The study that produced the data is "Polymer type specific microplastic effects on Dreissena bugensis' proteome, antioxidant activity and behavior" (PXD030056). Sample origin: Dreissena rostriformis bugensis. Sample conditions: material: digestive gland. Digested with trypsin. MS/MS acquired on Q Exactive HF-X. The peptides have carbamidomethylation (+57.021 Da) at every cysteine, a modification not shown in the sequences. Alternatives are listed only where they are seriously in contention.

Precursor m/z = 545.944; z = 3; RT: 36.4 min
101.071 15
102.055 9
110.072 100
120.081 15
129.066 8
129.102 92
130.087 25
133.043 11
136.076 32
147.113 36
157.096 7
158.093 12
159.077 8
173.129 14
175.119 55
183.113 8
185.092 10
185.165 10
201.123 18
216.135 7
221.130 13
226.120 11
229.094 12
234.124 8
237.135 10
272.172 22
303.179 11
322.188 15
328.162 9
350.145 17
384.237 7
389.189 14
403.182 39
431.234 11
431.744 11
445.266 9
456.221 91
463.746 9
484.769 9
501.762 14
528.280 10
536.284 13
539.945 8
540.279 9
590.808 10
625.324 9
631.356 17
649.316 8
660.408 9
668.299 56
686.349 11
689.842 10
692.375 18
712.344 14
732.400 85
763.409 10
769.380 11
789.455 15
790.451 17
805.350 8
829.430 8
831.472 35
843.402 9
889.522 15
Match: RSPDPDHVTNTQLR (very likely)
Modifications: none; Intensity explained: 51%; Bonds covered: 6 of 13; Neutral mass: 1634.810 Da; Order not shown by the fragments: R1-D4, P5-D6, N10-L13
Peaks accounted for:
101.071 15 (immonium Q)
102.055 9 (?)
110.072 100 (immonium H)
120.081 15 (?)
129.066 8 (?)
129.102 92 (?)
130.087 25 (?)
133.043 11 (?)
136.076 32 (?)
147.113 36 (?)
157.096 7 (int. SP-28)
158.093 12 (y1-17)
159.077 8 (?)
173.129 14 (int. VT-28)
175.119 55 (y1)
183.113 8 (int. VT-18)
185.092 10 (int. SP)
185.165 10 (?)
201.123 18 (int. VT)
216.135 7 (?)
221.130 13 (?)
226.120 11 (?)
229.094 12 (?)
234.124 8 (?)
237.135 10 (int. HV)
272.172 22 (?)
303.179 11 (?)
322.188 15 (?)
328.162 9 (?)
350.145 17 (int. PDH)
384.237 7 (?)
389.189 14 (?)
403.182 39 (b7^2+)
431.234 11 (?)
431.744 11 (?)
445.266 9 (?)
456.221 91 (b4)
463.746 9 (?)
484.769 9 (y8^2+)
501.762 14 (?)
528.280 10 (?)
536.284 13 (?)
539.945 8 (p-18^3+)
540.279 9 (p-17^3+)
590.808 10 (y10^2+)
625.324 9 (?)
631.356 17 (y5)
649.316 8 (?)
660.408 9 (?)
668.299 56 (b6)
686.349 11 (?)
689.842 10 (?)
692.375 18 (?)
712.344 14 (?)
732.400 85 (y6)
763.409 10 (?)
769.380 11 (?)
789.455 15 (?)
790.451 17 (?)
805.350 8 (b7)
829.430 8 (?)
831.472 35 (y7)
843.402 9 (?)
889.522 15 (?)